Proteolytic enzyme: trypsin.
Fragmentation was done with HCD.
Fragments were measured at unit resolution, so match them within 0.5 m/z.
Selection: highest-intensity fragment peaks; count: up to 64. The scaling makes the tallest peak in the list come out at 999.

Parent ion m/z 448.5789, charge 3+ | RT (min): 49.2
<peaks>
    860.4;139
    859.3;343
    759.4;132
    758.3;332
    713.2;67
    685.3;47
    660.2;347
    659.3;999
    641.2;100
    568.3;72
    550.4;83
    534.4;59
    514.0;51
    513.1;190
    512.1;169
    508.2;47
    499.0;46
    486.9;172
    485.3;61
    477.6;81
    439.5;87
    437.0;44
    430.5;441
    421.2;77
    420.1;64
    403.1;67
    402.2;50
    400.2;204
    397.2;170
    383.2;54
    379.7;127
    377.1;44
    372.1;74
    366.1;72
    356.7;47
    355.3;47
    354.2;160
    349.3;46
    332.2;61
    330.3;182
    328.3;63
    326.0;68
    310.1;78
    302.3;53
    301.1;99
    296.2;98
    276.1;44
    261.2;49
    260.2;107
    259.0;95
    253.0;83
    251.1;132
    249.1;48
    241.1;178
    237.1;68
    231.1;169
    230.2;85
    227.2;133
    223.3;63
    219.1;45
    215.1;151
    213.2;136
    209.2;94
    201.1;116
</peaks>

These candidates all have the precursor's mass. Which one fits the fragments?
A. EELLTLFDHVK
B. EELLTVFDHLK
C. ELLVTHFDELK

B, peptide EELLTVFDHLK.

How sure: firm, 99%
Fragment matches:
mz,ion
260.2,y2
397.2,y3
512.1,y4
659.3,y5
330.3,y5^2
758.3,y6
379.7,y6^2
859.3,y7
430.5,y7^2
486.9,y8^2
259.0,b2
372.1,b3
485.3,b4
685.3,b6
641.2,y5-H2O
231.1,a2
660.2,y5+i
759.4,y6+i
860.4,y7+i